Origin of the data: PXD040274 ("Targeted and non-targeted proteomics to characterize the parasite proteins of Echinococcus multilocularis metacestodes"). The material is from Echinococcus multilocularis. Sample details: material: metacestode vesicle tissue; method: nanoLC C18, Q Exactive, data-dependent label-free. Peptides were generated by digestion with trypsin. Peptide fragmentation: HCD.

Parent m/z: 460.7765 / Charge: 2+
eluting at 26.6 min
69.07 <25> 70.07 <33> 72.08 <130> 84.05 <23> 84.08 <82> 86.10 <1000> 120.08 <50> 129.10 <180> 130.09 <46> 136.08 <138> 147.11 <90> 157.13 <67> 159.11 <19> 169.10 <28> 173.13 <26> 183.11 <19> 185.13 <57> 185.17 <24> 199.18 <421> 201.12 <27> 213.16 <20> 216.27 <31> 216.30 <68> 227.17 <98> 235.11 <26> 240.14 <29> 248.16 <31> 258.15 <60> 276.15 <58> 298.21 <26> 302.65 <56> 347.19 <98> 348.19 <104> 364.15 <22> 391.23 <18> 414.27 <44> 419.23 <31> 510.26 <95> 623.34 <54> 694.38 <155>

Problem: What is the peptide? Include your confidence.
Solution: LIALYAEK
Assignment confidence: high, 99%
Also possible: none

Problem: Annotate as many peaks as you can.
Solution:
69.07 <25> [?] 70.07 <33> [?] 72.08 <130> [?] 84.05 <23> [E-H2O immonium] 84.08 <82> [K-NH3 immonium] 86.10 <1000> [L/I immonium] 120.08 <50> [?] 129.10 <180> [y1-H2O] 130.09 <46> [y1-NH3] 136.08 <138> [Y immonium] 147.11 <90> [y1] 157.13 <67> [internal IA-CO] 159.11 <19> [?] 169.10 <28> [?] 173.13 <26> [?] 183.11 <19> [?] 185.13 <57> [internal IA] 185.17 <24> [?] 199.18 <421> [a2] 201.12 <27> [?] 213.16 <20> [?] 216.27 <31> [?] 216.30 <68> [?] 227.17 <98> [b2] 235.11 <26> [internal YA] 240.14 <29> [?] 248.16 <31> [?] 258.15 <60> [y2-H2O] 276.15 <58> [y2] 298.21 <26> [b3] 302.65 <56> [?] 347.19 <98> [y3] 348.19 <104> [internal ALY] 364.15 <22> [internal YAE] 391.23 <18> [?] 414.27 <44> [?] 419.23 <31> [internal ALYA] 510.26 <95> [y4] 623.34 <54> [y5] 694.38 <155> [y6]

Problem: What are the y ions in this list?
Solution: y1, y2, y3, y4, y5 and y6.

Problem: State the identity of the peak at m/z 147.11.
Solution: mz=147.11; ion=y1; description=the last residue (K), charge 1+

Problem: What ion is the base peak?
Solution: That peak, m/z 86.10, is L/I immonium: the immonium ion of leucine or isoleucine.

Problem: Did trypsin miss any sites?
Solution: No, none.